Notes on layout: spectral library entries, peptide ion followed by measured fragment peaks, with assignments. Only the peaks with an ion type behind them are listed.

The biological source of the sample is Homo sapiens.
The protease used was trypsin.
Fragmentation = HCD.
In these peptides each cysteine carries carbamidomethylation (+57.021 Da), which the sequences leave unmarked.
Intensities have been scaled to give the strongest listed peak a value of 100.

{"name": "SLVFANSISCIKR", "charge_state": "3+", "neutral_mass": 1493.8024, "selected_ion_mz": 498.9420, "moz": [120.081,173.128,175.119,186.087,191.118,201.123,219.114,219.149,247.144,273.120,300.192,303.213,333.156,432.242,489.262,516.271,524.782,576.329,598.315,647.850,663.361,776.445,863.477,977.518,1031.536,1048.555], "h": [41,100,22,4,10,46,9,24,13,4,6,4,4,5,10,4,16,5,17,8,31,9,13,12,4,13], "assignment": ["Imm-F","a2","y1","int AN","int FA-CO","b2","int FA","int VF-CO","int VF","int ANS","b3","y2","int FAN","y7++","y8++","y9-NH3++","y9++","y4","y10++","y11++","y5","y6","y7","y8","y9-NH3","y9"]}
Match probability: 99%

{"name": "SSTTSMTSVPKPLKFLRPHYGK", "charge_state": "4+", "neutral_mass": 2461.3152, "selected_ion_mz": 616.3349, "moz": [129.102,130.086,147.076,147.113,175.071,191.085,204.134,219.080,226.155,258.109,339.239,367.196,527.651,601.308,678.401,757.405,790.976,791.477,870.505,884.024,934.551,935.053,1017.561,1043.591,1145.651,1355.789], "h": [55,15,26,8,19,12,14,9,46,10,8,15,9,16,65,10,77,100,13,19,24,35,22,12,10,21], "assignment": ["y1-H2O","y1-NH3","a2","y1","b2","int SM-CO","y2","int SM","int PK","b3-H2O","int KPL","y3","y13+++","y5","y11++","y6","y13++","y13++ isotope","y7","y15++","y16++","y16++ isotope","y8","y18++","y9","y11"]}
Match probability: 99%